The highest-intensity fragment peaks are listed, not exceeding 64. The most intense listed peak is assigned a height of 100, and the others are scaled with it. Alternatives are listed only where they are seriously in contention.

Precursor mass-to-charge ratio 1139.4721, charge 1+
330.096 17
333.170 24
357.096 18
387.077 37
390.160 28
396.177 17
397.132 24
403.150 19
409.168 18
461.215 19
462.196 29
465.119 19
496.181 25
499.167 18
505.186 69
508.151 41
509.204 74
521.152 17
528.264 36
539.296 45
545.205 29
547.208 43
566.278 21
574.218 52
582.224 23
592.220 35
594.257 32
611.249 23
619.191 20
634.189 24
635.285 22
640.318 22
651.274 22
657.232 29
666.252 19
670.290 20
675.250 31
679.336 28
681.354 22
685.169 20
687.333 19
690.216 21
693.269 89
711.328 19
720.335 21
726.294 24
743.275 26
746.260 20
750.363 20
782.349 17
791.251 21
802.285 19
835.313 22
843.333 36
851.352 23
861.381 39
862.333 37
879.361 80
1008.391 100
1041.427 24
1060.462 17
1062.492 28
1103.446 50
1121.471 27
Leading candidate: PYEDSTWEL
Match confidence: confident, 98%
Close rivals: -
Elemental formula: C52H70N10O19
Share of listed intensity explained: 31%
Bonds covered: 6 of 8
Stretches of unproven order: P1-E3
Identified fragments:
330.096 17 ?
333.170 24 ?
357.096 18 ?
387.077 37 ?
390.160 28 b3
396.177 17 ?
397.132 24 ?
403.150 19 ?
409.168 18 ?
461.215 19 ?
462.196 29 ?
465.119 19 ?
496.181 25 ?
499.167 18 ?
505.186 69 b4
508.151 41 ?
509.204 74 ?
521.152 17 ?
528.264 36 ?
539.296 45 ?
545.205 29 ?
547.208 43 ?
566.278 21 ?
574.218 52 b5-H2O
582.224 23 ?
592.220 35 b5
594.257 32 ?
611.249 23 ?
619.191 20 ?
634.189 24 ?
635.285 22 y5
640.318 22 ?
651.274 22 ?
657.232 29 ?
666.252 19 ?
670.290 20 ?
675.250 31 b6-H2O
679.336 28 ?
681.354 22 ?
685.169 20 ?
687.333 19 ?
690.216 21 ?
693.269 89 b6
711.328 19 ?
720.335 21 ?
726.294 24 ?
743.275 26 ?
746.260 20 ?
750.363 20 ?
782.349 17 ?
791.251 21 ?
802.285 19 ?
835.313 22 ?
843.333 36 ?
851.352 23 a7
861.381 39 y7-H2O
862.333 37 ?
879.361 80 b7
1008.391 100 b8
1041.427 24 ?
1060.462 17 ?
1062.492 28 ?
1103.446 50 ?
1121.471 27 p-H2O

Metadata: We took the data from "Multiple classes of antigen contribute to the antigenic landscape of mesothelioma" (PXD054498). organism=Homo sapiens. The sample: material: pleural effusion cells; clinical group: epithelioid malignant pleural mesothelioma; extract: HLA class I peptides (W6/32 immunoprecipitation). Protease treatment was omitted before the peptides were measured. Source instrument: Bruker Daltonics timsTOF series.